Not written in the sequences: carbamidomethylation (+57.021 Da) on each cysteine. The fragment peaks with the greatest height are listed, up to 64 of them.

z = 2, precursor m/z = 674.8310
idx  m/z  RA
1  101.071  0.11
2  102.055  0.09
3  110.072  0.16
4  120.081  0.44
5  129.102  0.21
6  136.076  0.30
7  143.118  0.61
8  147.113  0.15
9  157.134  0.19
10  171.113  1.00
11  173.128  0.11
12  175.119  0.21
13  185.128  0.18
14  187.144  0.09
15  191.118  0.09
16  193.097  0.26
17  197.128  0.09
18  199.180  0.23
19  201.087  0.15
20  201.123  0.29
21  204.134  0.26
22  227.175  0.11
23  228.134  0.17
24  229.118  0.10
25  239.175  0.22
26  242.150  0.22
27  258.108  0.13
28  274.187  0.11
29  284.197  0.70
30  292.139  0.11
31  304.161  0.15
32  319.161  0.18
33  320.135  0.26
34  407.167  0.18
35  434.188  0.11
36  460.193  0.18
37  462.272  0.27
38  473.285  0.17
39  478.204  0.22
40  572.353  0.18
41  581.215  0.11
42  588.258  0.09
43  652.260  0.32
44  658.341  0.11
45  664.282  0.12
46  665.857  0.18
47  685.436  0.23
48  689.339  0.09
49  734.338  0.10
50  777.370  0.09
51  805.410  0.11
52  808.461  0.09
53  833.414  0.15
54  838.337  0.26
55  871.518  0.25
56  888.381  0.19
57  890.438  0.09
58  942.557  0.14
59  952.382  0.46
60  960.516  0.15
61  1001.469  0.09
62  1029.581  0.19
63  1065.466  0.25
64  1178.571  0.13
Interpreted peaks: 147.113 y1 +K, 204.134 y2 +G, 319.161 y3 +N(deam), 434.188 y4 +D, 652.260 y6 +AM(ox), 838.337 y7 +W, 952.382 y8 +N, 1065.466 y9 +L, 171.113 b2 +VA, 284.197 b3 +L, 129.102 y1-H2O, 588.258 y6-CH4SO, 888.381 y8-CH4SO, 1001.469 y9-CH4SO, 143.118 a2
Proposed peptide: VALLNWAM(ox)DN(deam)GK - firm
PTMs: oxidation on M8 and deamidation on N10
Share of listed intensity explained: 38%
Bonds covered: 9 of 11
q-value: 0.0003
Precursor neutral mass: 1347.647 Da

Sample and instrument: Experimental condition: organism: Synechococcus; treatment: cyanophage infection. Proteolysis was carried out with trypsin. Mass spectrometer Q Exactive, fragmentation HCD.